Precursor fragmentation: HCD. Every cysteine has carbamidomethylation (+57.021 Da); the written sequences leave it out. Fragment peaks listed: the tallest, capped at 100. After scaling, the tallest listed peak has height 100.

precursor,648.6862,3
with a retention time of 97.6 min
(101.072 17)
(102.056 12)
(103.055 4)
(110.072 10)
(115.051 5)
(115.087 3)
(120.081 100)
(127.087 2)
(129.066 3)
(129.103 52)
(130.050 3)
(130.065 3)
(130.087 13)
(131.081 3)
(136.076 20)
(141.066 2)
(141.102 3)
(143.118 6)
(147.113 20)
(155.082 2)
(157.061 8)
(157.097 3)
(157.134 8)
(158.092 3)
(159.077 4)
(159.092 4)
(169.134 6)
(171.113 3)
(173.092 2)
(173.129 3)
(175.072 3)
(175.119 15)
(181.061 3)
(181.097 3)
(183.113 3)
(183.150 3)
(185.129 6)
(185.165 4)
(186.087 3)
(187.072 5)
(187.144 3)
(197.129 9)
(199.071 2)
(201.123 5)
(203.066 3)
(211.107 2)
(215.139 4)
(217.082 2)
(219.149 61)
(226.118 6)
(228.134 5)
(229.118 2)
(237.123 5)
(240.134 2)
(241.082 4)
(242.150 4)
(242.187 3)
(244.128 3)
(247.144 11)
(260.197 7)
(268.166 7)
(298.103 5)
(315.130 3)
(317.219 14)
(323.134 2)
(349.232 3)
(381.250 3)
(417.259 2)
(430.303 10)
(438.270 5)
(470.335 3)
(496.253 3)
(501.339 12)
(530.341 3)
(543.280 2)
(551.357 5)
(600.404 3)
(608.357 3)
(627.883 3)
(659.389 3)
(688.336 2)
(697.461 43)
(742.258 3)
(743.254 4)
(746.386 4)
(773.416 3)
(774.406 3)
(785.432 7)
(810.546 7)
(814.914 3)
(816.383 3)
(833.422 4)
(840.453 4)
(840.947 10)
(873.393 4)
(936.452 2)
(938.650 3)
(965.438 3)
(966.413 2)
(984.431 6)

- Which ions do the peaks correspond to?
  {"y(1) +K": 147.113, "y(2) +L": 260.197, "y(3) +G": 317.219, "y(4) +L": 430.303, "y(5) +A": 501.339, "y(6) +V": 600.404, "y(7) +P": 697.461, "y(7) 2+": 349.232, "y(8) +I": 810.546, "y(15) 2+": 785.432, "b(2) +FV": 247.144, "y(1)-H2O": 129.103, "y(1)-NH3": 130.087, "y(2)-H2O": 242.187, "y(16)-H2O 2+": 840.453, "y(16)-NH3 2+": 840.947, "a(2)": 219.149, "int VA-CO": 143.118, "int AL-CO": 157.134, "int QG-CO": 158.092, "int GE-CO": 159.077, "int PV-CO": 169.134, "int VA": 171.113, "int AL": 185.129, "int QG": 186.087, "int GE": 187.072, "int PV": 197.129, "int ES-H2O": 199.071, "int ES": 217.082, "int VQ": 228.134, "int ALG": 242.150, "int DK": 244.128, "int PVA": 268.166, "int QGE": 315.130, "int IPVA": 381.250, "int PVALG": 438.270, "int PVALGL": 551.357, "immonium Q": 101.072, "immonium E": 102.056, "immonium F": 120.081}

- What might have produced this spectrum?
  1. FVQGEESNDKIPVALGLK 0.99

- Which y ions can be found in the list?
  y1, y2, y3, y4, y5, y6, y7, y8 and y15.